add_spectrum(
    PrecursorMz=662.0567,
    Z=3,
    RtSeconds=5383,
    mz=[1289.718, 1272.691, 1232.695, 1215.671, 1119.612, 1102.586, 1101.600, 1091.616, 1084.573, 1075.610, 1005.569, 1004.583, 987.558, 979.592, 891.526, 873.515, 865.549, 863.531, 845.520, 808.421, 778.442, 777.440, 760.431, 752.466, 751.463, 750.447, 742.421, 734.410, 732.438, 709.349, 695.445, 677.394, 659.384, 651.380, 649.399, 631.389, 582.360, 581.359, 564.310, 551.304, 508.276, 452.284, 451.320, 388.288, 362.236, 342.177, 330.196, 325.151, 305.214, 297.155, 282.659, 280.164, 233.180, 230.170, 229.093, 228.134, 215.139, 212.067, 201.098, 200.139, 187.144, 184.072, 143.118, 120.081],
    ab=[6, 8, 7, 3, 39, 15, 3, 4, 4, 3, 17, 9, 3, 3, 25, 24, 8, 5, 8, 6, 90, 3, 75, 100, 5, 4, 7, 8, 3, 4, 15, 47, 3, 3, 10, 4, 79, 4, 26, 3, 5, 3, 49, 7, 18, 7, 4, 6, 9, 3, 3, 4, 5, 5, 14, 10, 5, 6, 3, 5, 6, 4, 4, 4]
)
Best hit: [+304.2071]-GW[+15.9949]LTINNIGIMK[+304.2071]
Posterior probability: 90%
Alternative assignments: none
Mods: a TMTpro tag on the N-terminus, oxidation on W2 and a TMTpro tag on K12 | Formula: C78[13C]14H152N18[15N]4O23S | Monoisotopic mass: 1983.1472 Da | Intensity explained: 85% | Organism: Rattus norvegicus | Order not fixed by the main ion series: none
Peaks accounted for:
187.144,int. LT-28
200.139,int. IN-28
201.098,int. NN-28
215.139,int. LT
228.134,int. IN
229.093,int. NN
305.214,whole tag
342.177,int. INN
362.236,b1
451.320,y1
564.310,b2
582.360,y2
649.399,a3
659.384,b3-18
677.394,b3
695.445,y3
750.447,a4
752.466,y4
760.431,b4-18
778.442,b4
863.531,a5
865.549,y5
873.515,b5-18
891.526,b5
979.592,y6
987.558,b6-18
1005.569,b6
1091.616,a7
1101.600,b7-18
1102.586,b7-17
1119.612,b7
1215.671,b8-17
1232.695,b8
1272.691,b9-17
1289.718,b9

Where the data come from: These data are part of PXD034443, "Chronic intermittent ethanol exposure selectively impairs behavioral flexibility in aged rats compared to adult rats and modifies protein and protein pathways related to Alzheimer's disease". The sample was prepared from Rattus norvegicus. The peptides result from digestion with trypsin. Source instrument: Q Exactive HF.